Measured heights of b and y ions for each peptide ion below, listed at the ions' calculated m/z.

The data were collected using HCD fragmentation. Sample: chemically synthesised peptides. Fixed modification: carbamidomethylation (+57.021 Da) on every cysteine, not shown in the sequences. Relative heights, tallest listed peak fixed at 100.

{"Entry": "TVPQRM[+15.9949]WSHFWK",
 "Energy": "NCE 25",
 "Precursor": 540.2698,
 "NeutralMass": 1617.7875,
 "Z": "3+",
 "peaks": [[147.113, 1, "y1"], [201.123, 14, "b2"], [333.192, 1, "y2"], [480.261, 1, "y3"], [597.287, 1, "y8++"], [617.319, 1, "y4"], [643.809, 1, "b10++"], [661.317, 1, "y9++"], [709.843, 100, "y10++"], [736.848, 1, "b11++"], [759.377, 1, "y11++"], [915.451, 1, "b7"]]}

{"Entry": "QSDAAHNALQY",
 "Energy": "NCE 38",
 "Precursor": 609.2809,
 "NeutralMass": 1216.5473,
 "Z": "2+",
 "peaks": [[182.081, 100, "y1"], [216.098, 13, "b2"], [310.140, 18, "y2"], [331.125, 4, "b3"], [362.654, 11, "b7++"], [398.173, 11, "b8++"], [610.258, 24, "b6"], [724.301, 24, "b7"], [745.363, 5, "y6"], [795.338, 43, "b8"], [908.422, 25, "b9"]]}

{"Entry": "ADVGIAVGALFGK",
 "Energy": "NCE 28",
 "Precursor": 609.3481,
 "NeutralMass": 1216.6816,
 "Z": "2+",
 "peaks": [[147.113, 7, "y1"], [187.071, 8, "b2"], [204.134, 11, "y2"], [286.140, 11, "b3"], [343.161, 35, "b4"], [351.203, 13, "y3"], [456.245, 24, "b5"], [464.287, 5, "y4"], [516.316, 8, "y11++"], [527.282, 15, "b6"], [535.324, 6, "y5"], [592.345, 52, "y6"], [626.351, 8, "b7"], [691.414, 40, "y7"], [754.409, 4, "b9"], [762.451, 100, "y8"], [875.535, 18, "y9"], [932.556, 59, "y10"], [1031.625, 6, "y11"]]}

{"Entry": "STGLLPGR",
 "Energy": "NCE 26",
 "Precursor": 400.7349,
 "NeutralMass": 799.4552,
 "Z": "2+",
 "peaks": [[175.119, 4, "y1"], [189.087, 21, "b2"], [221.642, 2, "y4++"], [232.140, 1, "y2"], [246.108, 8, "b3"], [329.193, 52, "y3"], [357.219, 1, "y7++"], [359.193, 6, "b4"], [442.277, 40, "y4"], [472.277, 1, "b5"], [555.361, 12, "y5"], [612.383, 100, "y6"], [713.430, 1, "y7"]]}

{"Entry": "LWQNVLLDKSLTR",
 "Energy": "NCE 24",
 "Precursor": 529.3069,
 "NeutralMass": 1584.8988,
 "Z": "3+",
 "peaks": [[175.119, 1, "y1"], [300.171, 25, "b2"], [302.692, 1, "y5++"], [360.206, 1, "y6++"], [416.748, 2, "y7++"], [428.229, 2, "b3"], [473.290, 4, "y8++"], [476.283, 3, "y4"], [522.824, 2, "y9++"], [579.846, 17, "y10++"], [604.378, 2, "y5"], [641.341, 2, "b5"], [643.875, 100, "y11++"], [719.405, 3, "y6"], [736.915, 39, "y12++"], [754.425, 1, "b6"], [832.489, 2, "y7"], [945.573, 2, "y8"], [1044.641, 1, "y9"]]}